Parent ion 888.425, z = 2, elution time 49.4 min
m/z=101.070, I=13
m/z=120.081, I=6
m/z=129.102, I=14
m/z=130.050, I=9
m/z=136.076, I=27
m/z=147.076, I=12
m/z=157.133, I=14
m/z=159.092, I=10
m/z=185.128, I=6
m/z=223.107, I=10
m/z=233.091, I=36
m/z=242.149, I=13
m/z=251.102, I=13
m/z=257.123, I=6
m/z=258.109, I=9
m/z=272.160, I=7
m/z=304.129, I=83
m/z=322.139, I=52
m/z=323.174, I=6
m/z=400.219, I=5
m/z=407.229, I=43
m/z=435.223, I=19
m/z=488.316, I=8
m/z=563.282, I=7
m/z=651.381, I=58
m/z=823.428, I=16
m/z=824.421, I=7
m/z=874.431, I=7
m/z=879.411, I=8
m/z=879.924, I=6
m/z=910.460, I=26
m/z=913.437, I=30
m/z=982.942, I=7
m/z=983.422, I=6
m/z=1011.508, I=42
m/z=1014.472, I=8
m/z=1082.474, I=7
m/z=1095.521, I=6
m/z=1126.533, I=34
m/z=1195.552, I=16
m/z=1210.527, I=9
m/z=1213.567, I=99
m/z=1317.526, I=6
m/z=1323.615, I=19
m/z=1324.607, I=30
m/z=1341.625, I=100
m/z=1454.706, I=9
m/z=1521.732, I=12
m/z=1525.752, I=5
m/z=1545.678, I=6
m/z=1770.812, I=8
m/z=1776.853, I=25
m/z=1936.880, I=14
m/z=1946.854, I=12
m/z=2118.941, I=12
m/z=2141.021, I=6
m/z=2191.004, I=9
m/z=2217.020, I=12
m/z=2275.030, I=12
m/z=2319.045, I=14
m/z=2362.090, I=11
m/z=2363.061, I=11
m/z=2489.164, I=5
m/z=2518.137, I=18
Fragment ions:
  488.316 y4
  651.381 y5
  823.428 y7
  910.460 y8
  1011.508 y9
  1126.533 y10
  1213.567 y11
  1341.625 y12
  1454.706 y13
  1525.752 y14
  251.102 b2
  322.139 b3
  435.223 b4
  563.282 b5
  1545.678 b14
  1195.552 y11-H2O
  1323.615 y12-H2O
  1324.607 y12-NH3
  233.091 b2-H2O
  304.129 b3-H2O
  223.107 a2
  407.229 a4
  879.411 precursor-H2O++
  157.133 internal AI-CO
  185.128 internal AI
  242.149 internal IQ
  272.160 internal SAI
  400.219 internal SAIQ
  101.070 imm. Q
  136.076 imm. Y
Best candidate: YSAIQSDTSGDYRTVL - near certain, 99%
Mods: none
Monoisotopic mass: 1774.8374 Da
Explained intensity: 70%
Cleavages seen: 11 of 15
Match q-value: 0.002
Protein match: Annexin A3 (Anxa3, O35639)
Precursor neutral mass: 1774.835 Da

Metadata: The sample was prepared from Mus musculus. The study asks whether raised plasma GLP-1 and PYY after bariatric surgery come from changes in gut hormone production. Peptides were profiled in stomach, intestinal regions and pancreas of mice after vertical sleeve gastrectomy or sham surgery. The sample: extract: 80% acetonitrile supernatant, HLB solid phase extraction, reduced and alkylated peptides. Was there a digestion step? No, the peptides were measured without protease treatment. MS instrument: Q Exactive.